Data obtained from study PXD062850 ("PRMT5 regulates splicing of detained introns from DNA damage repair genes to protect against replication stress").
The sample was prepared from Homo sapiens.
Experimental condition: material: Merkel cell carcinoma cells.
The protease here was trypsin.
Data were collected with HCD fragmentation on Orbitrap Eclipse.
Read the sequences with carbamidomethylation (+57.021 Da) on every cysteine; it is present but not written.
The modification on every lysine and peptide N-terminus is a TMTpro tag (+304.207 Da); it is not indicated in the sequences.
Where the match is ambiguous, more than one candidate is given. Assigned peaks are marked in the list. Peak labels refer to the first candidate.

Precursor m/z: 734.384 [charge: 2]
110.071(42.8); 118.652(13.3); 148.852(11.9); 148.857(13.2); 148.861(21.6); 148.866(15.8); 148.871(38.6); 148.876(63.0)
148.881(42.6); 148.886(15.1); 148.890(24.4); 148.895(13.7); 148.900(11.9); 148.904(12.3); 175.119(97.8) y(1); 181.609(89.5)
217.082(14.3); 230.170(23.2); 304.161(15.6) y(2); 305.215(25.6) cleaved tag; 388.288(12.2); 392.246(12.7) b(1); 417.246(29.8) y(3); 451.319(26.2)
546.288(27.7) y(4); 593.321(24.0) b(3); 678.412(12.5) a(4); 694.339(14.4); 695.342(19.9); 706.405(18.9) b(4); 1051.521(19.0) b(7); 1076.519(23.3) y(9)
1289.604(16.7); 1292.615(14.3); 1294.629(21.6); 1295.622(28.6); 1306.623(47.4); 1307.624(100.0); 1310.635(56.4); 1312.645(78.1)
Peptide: SNSISEELER - 99%
Elemental formula: C54[13C]7H103N15[15N]2O24
Theoretical neutral mass: 1466.7537 Da
Cleavages seen: 7 of 9
Measured neutral mass: 1466.753 Da
Order taken from the database: N2-S3, S5-E6